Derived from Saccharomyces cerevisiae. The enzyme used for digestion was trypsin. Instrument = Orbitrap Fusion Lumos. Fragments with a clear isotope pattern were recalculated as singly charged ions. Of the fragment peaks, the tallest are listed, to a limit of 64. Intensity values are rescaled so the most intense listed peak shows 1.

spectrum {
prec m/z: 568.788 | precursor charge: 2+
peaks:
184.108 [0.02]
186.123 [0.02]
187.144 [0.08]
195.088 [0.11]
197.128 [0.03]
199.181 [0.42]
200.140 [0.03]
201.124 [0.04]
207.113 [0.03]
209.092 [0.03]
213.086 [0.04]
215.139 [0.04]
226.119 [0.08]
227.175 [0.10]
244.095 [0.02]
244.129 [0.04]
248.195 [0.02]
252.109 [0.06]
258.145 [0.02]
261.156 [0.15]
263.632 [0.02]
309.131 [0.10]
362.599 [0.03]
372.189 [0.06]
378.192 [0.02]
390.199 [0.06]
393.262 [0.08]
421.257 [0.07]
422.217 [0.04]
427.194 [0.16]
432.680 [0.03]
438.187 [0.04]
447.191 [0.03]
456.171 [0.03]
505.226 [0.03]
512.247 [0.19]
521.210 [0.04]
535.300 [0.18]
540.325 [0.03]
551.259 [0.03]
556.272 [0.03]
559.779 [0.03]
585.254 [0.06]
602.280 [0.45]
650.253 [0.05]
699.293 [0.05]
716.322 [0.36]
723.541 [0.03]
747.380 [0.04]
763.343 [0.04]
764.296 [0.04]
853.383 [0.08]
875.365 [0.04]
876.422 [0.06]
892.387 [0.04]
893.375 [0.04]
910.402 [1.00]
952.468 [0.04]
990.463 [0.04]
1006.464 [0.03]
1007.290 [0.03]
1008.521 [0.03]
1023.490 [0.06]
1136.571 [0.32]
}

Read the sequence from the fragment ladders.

Neutral mass 1135.561 Da (precursor m/z 568.788, 2+).

y ladder as read from the C-terminus, with water plus a proton (19.018) as the base:
y2 261.156: +242.138 = tentatively E + L/I, or K + N, order unknown
y3 390.199: +129.043 = E
y4 505.226: +115.027 = D
y5 602.280: +97.054 = P
y6 716.322: +114.042 = N
y7 853.383: +137.061 = H
y8 910.402: +57.019 = G
y9 1023.490: +113.088 = L/I
From the last y ion to the whole peptide (MH+): 113.08 = L/I

b series from the N-terminal end, starting value H+ (1.007):
b2 227.175: +226.168 = perhaps L/I + L/I
b4 421.257: +194.082 = tentatively G + H, order unknown
b5 535.300: +114.043 = N
b7 747.380: +212.080 = tentatively D + P, order unknown
b8 876.422: +129.042 = E
b9 990.463: +114.041 = N
The whole peptide (MH+ - H2O) lies 128.10 above the last b ion, matching K

Record: peptide IIGHNPDENK, matched; mass 1135.562 Da, calculated. Caveat: nothing in these steps tells L from I.

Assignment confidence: almost certain, 99%
Peak identities: 195.088 int. GH | 199.181 a2 | 213.086 int. PD | 227.175 b2 | 244.095 int. EN | 244.129 y2-NH3 | 252.109 int. HN | 261.156 y2 | 309.131 int. GHN | 372.189 y3-H2O | 390.199 y3 | 393.262 a4 | 421.257 b4 | 422.217 int. IGHN | 427.194 y7++ | 447.191 y8-NH3++ | 456.171 int. NPDE | 505.226 y4 | 512.247 y9++ | 535.300 b5 | 559.779 precursor-H2O++ | 585.254 y5-NH3 | 602.280 y5 | 699.293 y6-NH3 | 716.322 y6 | 747.380 b7 | 853.383 y7 | 876.422 b8 | 892.387 y8-H2O | 893.375 y8-NH3 | 910.402 y8 | 990.463 b9 | 1006.464 y9-NH3 | 1023.490 y9 | 1136.571 precursor